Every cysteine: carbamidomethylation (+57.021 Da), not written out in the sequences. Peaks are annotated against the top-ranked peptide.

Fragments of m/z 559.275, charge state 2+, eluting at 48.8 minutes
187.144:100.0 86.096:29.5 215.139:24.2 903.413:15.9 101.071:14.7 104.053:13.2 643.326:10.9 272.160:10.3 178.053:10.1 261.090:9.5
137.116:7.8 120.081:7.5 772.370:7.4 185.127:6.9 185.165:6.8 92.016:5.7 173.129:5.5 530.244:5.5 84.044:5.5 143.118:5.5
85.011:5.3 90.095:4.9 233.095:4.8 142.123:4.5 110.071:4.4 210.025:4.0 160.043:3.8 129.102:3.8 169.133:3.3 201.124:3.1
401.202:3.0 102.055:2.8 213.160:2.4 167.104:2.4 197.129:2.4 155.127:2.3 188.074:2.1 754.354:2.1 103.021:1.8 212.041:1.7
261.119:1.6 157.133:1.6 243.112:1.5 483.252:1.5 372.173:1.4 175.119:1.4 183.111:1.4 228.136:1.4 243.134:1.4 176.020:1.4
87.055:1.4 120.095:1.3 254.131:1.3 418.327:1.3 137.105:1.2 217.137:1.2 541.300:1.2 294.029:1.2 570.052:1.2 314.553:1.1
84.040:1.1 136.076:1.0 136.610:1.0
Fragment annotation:
y1 185.127
y2 272.160
y3 401.202
y4 530.244
y5 643.326
y6 772.370
y7 903.413
b2 215.139
y6-H2O 754.354
b2-H2O 197.129
a2 187.144
ME-CO internal 233.095
EI internal 243.134
ME internal 261.090
immonium E-H2O 84.044
immonium L/I 86.096
immonium E 102.055
immonium M 104.053
Suggested sequence: TIMEIEESR[Label:13C(6)15N(4)], almost certain
PTMs: a heavy SILAC label on R9
Theoretical neutral mass: 1116.5360 Da
Bond coverage: 7 of 8
Protein match: Inhibitor of Bruton tyrosine kinase (IBTK, Q9P2D0)
Position in protein: 1124-1132
Observed mass: 1116.535 Da

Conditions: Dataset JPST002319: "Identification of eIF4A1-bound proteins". The sample was prepared from Homo sapiens. Sample details: strain: HEK293; material: cells; extract: streptavidin pulldown; silac mix: light naive cells vs heavy SBP-tagged eIF4A1-expressing cells. Proteins were cut into peptides with trypsin. Tandem mass spectra were obtained on Q Exactive.